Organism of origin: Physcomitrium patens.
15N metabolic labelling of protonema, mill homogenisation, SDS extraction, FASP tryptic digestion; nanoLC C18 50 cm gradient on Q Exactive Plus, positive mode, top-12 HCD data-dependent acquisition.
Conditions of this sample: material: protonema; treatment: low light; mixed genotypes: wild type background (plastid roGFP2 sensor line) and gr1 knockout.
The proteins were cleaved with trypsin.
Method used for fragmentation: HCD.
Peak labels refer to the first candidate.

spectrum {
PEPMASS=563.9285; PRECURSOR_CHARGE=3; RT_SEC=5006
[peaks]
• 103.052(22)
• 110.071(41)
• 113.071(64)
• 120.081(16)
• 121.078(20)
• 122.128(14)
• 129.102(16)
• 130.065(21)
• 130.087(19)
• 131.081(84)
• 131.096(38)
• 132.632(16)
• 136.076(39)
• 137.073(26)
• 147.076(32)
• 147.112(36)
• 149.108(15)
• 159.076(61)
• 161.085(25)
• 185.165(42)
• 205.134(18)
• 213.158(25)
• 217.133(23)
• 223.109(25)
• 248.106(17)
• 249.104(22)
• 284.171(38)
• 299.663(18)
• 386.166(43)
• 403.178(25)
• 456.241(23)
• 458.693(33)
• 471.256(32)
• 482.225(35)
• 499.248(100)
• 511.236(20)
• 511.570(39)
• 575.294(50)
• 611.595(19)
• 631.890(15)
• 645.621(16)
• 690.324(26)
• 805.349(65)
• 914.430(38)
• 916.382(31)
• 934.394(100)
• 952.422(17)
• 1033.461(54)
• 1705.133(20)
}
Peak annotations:
147.112 y1+ +K
284.171 y2+ +H
575.294 y5+ +SGF
690.324 y6+ +D
805.349 y7+ +D
403.178 y7++
934.394 y8+ +E
1033.461 y9+ +V
511.236 y14+++
159.076 b2+ +GT
129.102 y1-H2O+
130.087 y1-NH3+
916.382 y8-H2O+
458.693 y8-H2O++
131.081 a2+
386.166 internal PSSN
499.248 internal PSSNL
110.071 immonium H
120.081 immonium F
Candidate: GTPSSNLVEDDSGFHK
Match confidence: confident, 99%
Lower-ranked matches: n/a
PTMs: none
Monoisotopic mass: 1688.7642 Da
Share of listed intensity explained: 52%
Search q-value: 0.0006
Protein match: Chalcone-flavonone isomerase family protein (LOC112277939, A9T3E4)
Residues: 65-80
Taxon: Physcomitrium patens
Measured neutral mass: 1688.764 Da
Order not shown by the fragments: G1-T2, P3-L7, S12-F14